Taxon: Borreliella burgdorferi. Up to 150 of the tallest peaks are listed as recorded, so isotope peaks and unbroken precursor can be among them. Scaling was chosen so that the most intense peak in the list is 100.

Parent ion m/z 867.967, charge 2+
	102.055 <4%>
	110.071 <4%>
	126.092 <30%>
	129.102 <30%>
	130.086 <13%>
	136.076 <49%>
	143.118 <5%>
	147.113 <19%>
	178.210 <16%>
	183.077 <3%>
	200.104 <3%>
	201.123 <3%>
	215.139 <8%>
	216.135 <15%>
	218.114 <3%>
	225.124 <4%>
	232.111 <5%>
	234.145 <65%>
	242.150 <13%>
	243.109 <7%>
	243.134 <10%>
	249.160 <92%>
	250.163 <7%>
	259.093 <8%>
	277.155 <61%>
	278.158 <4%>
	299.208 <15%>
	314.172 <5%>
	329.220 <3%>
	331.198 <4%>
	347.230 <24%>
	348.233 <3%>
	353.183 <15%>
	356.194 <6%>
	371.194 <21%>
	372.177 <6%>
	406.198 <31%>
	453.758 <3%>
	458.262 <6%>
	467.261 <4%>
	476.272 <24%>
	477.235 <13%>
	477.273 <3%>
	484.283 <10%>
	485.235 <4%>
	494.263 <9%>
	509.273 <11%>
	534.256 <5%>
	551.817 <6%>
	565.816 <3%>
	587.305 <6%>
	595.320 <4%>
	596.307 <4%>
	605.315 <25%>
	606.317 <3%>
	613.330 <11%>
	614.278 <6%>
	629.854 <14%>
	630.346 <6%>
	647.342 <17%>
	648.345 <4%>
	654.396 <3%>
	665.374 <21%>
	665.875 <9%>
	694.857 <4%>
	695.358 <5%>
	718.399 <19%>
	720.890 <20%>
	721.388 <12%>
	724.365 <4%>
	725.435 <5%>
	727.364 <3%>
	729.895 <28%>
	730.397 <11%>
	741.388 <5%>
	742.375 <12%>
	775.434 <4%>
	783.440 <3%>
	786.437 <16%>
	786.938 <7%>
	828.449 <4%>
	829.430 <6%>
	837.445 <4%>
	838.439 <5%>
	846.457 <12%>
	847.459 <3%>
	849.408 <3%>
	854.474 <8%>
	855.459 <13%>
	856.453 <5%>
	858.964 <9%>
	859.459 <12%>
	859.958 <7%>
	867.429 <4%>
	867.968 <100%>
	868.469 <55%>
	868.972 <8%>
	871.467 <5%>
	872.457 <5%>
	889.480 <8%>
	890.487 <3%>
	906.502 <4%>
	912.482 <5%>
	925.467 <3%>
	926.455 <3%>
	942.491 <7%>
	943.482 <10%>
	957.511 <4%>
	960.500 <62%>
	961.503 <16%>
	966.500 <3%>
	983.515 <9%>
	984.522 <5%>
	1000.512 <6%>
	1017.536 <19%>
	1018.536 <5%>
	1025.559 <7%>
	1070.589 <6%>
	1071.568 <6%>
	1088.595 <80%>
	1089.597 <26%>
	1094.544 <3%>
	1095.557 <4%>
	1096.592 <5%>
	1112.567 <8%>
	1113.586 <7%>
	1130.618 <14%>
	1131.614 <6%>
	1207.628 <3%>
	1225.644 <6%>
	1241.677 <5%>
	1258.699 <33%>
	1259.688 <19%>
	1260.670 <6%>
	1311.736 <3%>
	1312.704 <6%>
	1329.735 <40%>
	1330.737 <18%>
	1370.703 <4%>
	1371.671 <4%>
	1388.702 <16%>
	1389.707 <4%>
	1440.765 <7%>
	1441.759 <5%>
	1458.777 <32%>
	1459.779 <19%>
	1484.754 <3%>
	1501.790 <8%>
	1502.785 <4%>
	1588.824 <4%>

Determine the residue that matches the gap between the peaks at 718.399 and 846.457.
Peak-to-peak difference 128.058; matches glutamine (Q), residue mass 128.059.

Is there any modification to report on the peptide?
Yes - acetylation on K5.

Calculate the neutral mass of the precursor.
1733.919 Da, where the mass equals 2 times (m/z − 1.00728).

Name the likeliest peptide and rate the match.
YLEAK(+42.01)KNQIEELSK [firm]

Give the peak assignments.
- Imm-E, 102.055
- Imm-K(ac)-NH3, 126.092
- y1-H2O+, 129.102
- y1-NH3+, 130.086
- Imm-Y, 136.076
- Imm-K(ac), 143.118
- y1+, 147.113
- int LS, 201.123
- int LE-CO, 215.139
- y2-H2O+, 216.135
- int LE-H2O, 225.124
- y2+, 234.145
- int AK(+42.01), 242.150
- int NQ, 243.109
- int LE, 243.134
- a2+, 249.160
- a2+ isotope, 250.163
- int EE, 259.093
- b2+, 277.155
- b2+ isotope, 278.158
- int K(+42.01)K, 299.208
- int LEA, 314.172
- y3-H2O+, 329.220
- y3+, 347.230
- y3+ isotope, 348.233
- int EAK(+42.01)-H2O, 353.183
- int NQI, 356.194
- int EAK(+42.01), 371.194
- int IEE, 372.177
- b3+, 406.198
- y4-H2O+, 458.262
- y4+, 476.272
- b4+, 477.235
- y4+ isotope, 477.273
- int LEAK(+42.01), 484.283
- int NQIE, 485.235
- b8++, 509.273
- b9++, 565.816
- y5-H2O+, 587.305
- y5+, 605.315
- y5+ isotope, 606.317
- y10++, 629.854
- y10++ isotope, 630.346
- b5+, 647.342
- b5+ isotope, 648.345
- y11++, 665.374
- y11++ isotope, 665.875
- b11++, 694.857
- b11++ isotope, 695.358
- y6+, 718.399
- y12-H2O++, 720.890
- y12-H2O++ isotope, 721.388
- y12++, 729.895
- y12++ isotope, 730.397
- b6+, 775.434
- y13++, 786.437
- y13++ isotope, 786.938
- y7-H2O+, 828.449
- y7-NH3+, 829.430
- y7+, 846.457
- y7+ isotope, 847.459
- precursor-H2O++, 858.964
- precursor-NH3++, 859.459
- precursor-NH3++ isotope, 859.958
- precursor++, 867.968
- precursor++ isotope, 868.469
- precursor++ 2nd isotope, 868.972
- b7-H2O+, 871.467
- b7-NH3+, 872.457
- b7+, 889.480
- b7+ isotope, 890.487
- y8-H2O+, 942.491
- y8-NH3+, 943.482
- y8+, 960.500
- y8+ isotope, 961.503
- b8-NH3+, 1000.512
- b8+, 1017.536
- b8+ isotope, 1018.536
- y9-H2O+, 1070.589
- y9-NH3+, 1071.568
- y9+, 1088.595
- y9+ isotope, 1089.597
- b9-NH3+, 1113.586
- b9+, 1130.618
- b9+ isotope, 1131.614
- y10+, 1258.699
- y10+ isotope, 1259.688
- y11-H2O+, 1311.736
- y11-NH3+, 1312.704
- y11+, 1329.735
- y11+ isotope, 1330.737
- b11-H2O+, 1370.703
- b11-NH3+, 1371.671
- b11+, 1388.702
- b11+ isotope, 1389.707
- y12-H2O+, 1440.765
- y12-H2O+ isotope, 1441.759
- y12+, 1458.777
- y12+ isotope, 1459.779
- b12-NH3+, 1484.754
- b12+, 1501.790
- b12+ isotope, 1502.785
- b13+, 1588.824

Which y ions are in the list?
y1, y2, y3, y4, y5, y6, y7, y8, y9, y10, y11, y12 and y13.

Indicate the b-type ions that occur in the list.
b2, b3, b4, b5, b6, b7, b8, b9, b11, b12 and b13.